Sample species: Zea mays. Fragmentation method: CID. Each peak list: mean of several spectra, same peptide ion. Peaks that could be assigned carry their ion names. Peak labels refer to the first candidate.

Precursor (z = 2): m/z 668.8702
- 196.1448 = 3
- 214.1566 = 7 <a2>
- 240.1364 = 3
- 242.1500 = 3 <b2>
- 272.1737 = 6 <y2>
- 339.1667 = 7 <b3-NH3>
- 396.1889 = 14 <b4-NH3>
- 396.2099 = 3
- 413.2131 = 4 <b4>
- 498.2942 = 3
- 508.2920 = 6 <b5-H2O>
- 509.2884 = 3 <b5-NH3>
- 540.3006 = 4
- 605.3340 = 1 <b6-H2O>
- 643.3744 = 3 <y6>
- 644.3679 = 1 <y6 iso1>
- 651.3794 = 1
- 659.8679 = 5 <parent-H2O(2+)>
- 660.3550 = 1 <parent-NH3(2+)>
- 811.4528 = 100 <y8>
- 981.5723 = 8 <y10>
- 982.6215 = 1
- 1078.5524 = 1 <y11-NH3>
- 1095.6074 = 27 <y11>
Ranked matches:
- QINGIPASNAVPR 0.99
PTMs: none | Chemical formula: C57H97N19O18 | Calculated mass: 1335.7259 Da | Intensity explained: 92% | Stretches of unproven order: Q1-I2, P6-A7, S8-V11, P12-R13